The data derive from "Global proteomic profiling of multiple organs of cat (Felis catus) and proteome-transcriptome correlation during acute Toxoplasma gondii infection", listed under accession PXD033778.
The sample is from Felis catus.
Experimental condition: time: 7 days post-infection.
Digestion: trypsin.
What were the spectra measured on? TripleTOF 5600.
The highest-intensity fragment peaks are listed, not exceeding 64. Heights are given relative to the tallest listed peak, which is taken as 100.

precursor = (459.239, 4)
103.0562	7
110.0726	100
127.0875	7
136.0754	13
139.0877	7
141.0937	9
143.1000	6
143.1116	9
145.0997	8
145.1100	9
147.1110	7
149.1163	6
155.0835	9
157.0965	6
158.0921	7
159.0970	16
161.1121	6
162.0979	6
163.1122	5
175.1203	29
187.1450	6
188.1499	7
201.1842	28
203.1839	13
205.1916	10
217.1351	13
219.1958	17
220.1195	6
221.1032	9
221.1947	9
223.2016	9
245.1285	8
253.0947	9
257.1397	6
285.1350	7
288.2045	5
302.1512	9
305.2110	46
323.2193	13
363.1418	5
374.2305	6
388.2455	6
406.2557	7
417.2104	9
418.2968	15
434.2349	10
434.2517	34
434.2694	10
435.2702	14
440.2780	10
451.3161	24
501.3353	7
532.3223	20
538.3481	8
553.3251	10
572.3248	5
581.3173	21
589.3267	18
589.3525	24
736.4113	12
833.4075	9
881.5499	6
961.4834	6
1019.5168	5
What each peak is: 110.0726: imm(H); 158.0921: y1-NH3; 175.1203: y1; 288.2045: y2; 302.1512: int(FGP); 305.2110: intact tag; 406.2557: a1; 417.2104: b4^2+; 434.2517: b1; 435.2702: y3; 532.3223: y4; 553.3251: a2; 572.3248: y5-NH3; 581.3173: b2; 589.3525: y5; 736.4113: y6; 833.4075: b4; 961.4834: b5
Best match: [iTRAQ8plex]-EFHDQHFGPFLR [99%]
Bond coverage: 10 of 11
From protein: SSD domain-containing protein (NPC1L1, A0ABI7XM03)
Taxon: Felis catus
Observed mass: 1832.927 Da